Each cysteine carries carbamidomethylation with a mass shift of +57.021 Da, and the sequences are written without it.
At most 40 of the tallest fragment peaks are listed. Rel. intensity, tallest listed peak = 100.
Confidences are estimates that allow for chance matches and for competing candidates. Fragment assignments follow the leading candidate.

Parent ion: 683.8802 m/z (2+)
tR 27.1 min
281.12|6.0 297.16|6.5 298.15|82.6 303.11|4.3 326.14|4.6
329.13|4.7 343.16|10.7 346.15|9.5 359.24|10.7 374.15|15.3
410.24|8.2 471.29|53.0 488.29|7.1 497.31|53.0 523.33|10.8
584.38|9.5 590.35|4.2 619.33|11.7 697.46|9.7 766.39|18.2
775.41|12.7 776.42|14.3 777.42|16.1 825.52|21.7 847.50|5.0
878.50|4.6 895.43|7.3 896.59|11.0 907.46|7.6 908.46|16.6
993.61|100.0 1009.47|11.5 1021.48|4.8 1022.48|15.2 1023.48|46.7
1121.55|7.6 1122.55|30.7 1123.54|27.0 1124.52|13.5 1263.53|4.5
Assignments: [(471.29, "y(4)"), (584.38, "y(5)"), (697.46, "y(6)"), (825.52, "y(8)"), (993.61, "y(10)"), (497.31, "y(10)++"), (374.15, "b(5)"), (346.15, "a(5)"), (297.16, "PAGA internal"), (303.11, "GGGM internal"), (410.24, "PAGAL internal"), (523.33, "PAGALL internal")]
Likeliest peptide: AGGGMPAGALLPQVK 90%
Precursor error: +1.5 ppm
Bond coverage: 5 of 14
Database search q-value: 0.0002
From protein: Iron-sulfur cluster carrier protein (MXAN_3803, Q1D5T8)
Specificity: one end was not made by the enzyme
Stretches of unproven order: A1-M5, P6-A7, G8-A9, P12-K15

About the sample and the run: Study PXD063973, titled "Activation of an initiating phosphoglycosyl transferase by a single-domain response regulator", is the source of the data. The sample was sourced from Myxococcus xanthus DK 1622. Sample details: strain: DK1622 background; material: cells. Protein cleavage by trypsin. Precursors were fragmented using HCD; instrument: Orbitrap Exploris 480.